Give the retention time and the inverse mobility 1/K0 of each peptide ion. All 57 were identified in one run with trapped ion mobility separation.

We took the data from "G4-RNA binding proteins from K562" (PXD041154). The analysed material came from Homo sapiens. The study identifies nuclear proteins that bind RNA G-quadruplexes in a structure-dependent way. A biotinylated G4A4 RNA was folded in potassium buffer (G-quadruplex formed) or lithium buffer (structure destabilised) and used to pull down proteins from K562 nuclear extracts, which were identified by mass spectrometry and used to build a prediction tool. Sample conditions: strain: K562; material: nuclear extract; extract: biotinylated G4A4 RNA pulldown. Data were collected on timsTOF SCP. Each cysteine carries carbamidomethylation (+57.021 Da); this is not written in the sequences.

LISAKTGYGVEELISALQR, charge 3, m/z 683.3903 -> 1/K0 0.865, RT 40.5 min
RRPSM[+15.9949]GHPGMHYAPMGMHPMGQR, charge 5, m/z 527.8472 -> 1/K0 0.878, RT 13.5 min
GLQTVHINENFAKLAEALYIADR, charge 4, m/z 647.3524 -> 1/K0 0.887, RT 40.7 min
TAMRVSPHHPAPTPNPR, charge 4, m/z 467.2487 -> 1/K0 0.809, RT 9.1 min
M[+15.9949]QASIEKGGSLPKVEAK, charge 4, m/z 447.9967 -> 1/K0 0.825, RT 13.9 min
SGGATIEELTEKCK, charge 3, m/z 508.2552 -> 1/K0 0.801, RT 18.6 min
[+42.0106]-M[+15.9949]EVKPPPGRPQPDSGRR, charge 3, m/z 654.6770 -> 1/K0 0.844, RT 10.5 min
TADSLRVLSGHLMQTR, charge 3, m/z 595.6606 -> 1/K0 0.876, RT 24.6 min
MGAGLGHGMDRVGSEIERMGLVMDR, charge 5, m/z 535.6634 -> 1/K0 0.863, RT 32.3 min
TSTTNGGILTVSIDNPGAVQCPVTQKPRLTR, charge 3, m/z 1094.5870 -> 1/K0 1.169, RT 25.3 min
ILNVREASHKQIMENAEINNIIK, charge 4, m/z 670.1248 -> 1/K0 0.933, RT 24.1 min
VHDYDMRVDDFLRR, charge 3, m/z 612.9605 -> 1/K0 0.851, RT 24.3 min
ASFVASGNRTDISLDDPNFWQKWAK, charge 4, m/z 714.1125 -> 1/K0 0.937, RT 34.8 min
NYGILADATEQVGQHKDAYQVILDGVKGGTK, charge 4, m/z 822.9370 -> 1/K0 1.035, RT 33.7 min
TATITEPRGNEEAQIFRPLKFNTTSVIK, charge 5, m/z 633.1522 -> 1/K0 0.934, RT 28.0 min
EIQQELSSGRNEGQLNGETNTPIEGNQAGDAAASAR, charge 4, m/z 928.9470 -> 1/K0 1.101, RT 20.3 min
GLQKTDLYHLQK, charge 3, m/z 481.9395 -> 1/K0 0.777, RT 16.1 min
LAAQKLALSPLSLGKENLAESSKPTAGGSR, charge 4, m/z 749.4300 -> 1/K0 0.998, RT 24.4 min
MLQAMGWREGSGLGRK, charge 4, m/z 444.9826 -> 1/K0 0.737, RT 20.4 min
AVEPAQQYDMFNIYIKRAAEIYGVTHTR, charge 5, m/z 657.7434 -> 1/K0 0.899, RT 39.7 min
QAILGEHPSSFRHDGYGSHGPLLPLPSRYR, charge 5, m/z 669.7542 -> 1/K0 0.943, RT 22.7 min
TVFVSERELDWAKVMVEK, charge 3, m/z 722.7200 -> 1/K0 0.954, RT 33.3 min
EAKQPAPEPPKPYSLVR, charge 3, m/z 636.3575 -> 1/K0 0.947, RT 17.2 min
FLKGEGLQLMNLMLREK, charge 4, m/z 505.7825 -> 1/K0 0.793, RT 35.7 min
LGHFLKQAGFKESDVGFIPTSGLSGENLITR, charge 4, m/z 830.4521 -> 1/K0 1.042, RT 31.2 min
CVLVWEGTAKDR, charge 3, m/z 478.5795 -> 1/K0 0.797, RT 21.7 min
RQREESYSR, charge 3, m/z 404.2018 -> 1/K0 0.695, RT 5.1 min
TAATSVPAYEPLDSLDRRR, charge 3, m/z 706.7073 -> 1/K0 0.878, RT 22.6 min
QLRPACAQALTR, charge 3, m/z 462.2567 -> 1/K0 0.794, RT 14.5 min
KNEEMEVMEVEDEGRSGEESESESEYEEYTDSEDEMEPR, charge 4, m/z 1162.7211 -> 1/K0 0.931, RT 27.9 min
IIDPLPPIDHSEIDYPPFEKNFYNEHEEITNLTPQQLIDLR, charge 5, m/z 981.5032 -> 1/K0 1.091, RT 41.8 min
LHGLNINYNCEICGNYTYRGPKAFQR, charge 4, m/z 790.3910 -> 1/K0 0.985, RT 25.3 min
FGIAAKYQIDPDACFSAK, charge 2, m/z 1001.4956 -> 1/K0 1.228, RT 28.2 min
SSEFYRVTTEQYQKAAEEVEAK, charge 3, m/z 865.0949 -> 1/K0 1.035, RT 27.8 min
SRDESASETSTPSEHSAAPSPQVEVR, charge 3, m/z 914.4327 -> 1/K0 0.944, RT 13.5 min
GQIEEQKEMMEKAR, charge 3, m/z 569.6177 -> 1/K0 0.851, RT 14.0 min
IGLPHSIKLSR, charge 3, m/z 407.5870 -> 1/K0 0.768, RT 19.3 min
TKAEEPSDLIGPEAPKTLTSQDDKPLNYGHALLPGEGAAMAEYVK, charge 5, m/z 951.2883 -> 1/K0 1.128, RT 30.5 min
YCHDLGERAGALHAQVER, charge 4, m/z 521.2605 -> 1/K0 0.878, RT 15.1 min
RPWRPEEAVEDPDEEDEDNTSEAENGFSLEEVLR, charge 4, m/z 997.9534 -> 1/K0 0.932, RT 33.9 min
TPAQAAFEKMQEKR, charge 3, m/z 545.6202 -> 1/K0 0.819, RT 17.4 min
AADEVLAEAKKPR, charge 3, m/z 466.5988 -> 1/K0 0.791, RT 13.3 min
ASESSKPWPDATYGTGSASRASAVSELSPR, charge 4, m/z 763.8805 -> 1/K0 1.031, RT 22.7 min
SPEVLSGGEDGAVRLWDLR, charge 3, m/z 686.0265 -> 1/K0 0.950, RT 33.2 min
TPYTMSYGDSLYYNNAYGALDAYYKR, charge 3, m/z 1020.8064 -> 1/K0 1.075, RT 35.2 min
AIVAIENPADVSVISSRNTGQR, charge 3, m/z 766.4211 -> 1/K0 1.015, RT 25.9 min
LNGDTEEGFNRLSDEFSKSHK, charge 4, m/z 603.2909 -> 1/K0 0.858, RT 23.4 min
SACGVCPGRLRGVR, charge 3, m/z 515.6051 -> 1/K0 0.814, RT 12.8 min
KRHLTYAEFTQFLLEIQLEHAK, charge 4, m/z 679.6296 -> 1/K0 0.931, RT 35.5 min
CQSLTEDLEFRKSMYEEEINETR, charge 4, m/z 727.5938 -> 1/K0 0.933, RT 28.9 min
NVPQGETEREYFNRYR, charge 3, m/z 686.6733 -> 1/K0 0.915, RT 18.5 min
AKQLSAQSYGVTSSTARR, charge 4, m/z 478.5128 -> 1/K0 0.807, RT 12.6 min
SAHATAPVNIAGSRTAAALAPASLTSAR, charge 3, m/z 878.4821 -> 1/K0 1.148, RT 22.9 min
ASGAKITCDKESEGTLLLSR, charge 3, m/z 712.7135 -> 1/K0 0.935, RT 18.5 min
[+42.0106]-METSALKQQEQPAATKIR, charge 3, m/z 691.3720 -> 1/K0 0.929, RT 18.9 min
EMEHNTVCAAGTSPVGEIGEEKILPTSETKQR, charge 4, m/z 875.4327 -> 1/K0 1.060, RT 22.0 min
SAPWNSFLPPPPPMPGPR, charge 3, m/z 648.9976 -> 1/K0 0.807, RT 38.9 min